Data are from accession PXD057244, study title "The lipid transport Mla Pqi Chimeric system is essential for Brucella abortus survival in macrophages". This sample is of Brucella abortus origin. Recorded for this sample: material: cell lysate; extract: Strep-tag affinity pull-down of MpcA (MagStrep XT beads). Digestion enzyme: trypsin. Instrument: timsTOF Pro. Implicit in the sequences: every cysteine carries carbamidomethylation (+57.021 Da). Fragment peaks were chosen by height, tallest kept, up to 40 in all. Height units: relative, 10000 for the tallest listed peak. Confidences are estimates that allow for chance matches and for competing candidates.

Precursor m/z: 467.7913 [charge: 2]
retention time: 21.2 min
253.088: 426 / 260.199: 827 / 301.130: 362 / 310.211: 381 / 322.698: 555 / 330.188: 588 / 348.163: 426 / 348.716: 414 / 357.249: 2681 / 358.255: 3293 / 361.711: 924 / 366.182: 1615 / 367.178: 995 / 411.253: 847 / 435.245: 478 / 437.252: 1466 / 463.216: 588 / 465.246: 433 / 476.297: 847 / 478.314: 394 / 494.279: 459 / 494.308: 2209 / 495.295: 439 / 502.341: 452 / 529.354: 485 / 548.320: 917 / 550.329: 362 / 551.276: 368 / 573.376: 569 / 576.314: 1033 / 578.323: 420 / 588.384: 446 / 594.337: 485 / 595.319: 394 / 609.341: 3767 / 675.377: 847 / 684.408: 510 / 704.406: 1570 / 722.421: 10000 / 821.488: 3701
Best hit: IVLDHPLK (99%)
Chemical formula: C44H75N11O11
Monoisotopic mass: 933.5648 Da
Cleavages seen: 6 of 7
From protein: Isoleucine--tRNA ligase (ileS, P0C123)
Species: Brucella abortus
Precursor neutral mass: 933.568 Da
Order taken from the database: L7-K8
Explained peaks: y2 (260.199) | y3 (357.249) | y6(2+) (361.711) | y7(2+) (411.253) | internal-VLDH (465.246) | y4-18 (476.297) | y4 (494.308) | b5 (578.323) | y5 (609.341) | b6 (675.377) | y6-18 (704.406) | y6 (722.421) | y7 (821.488)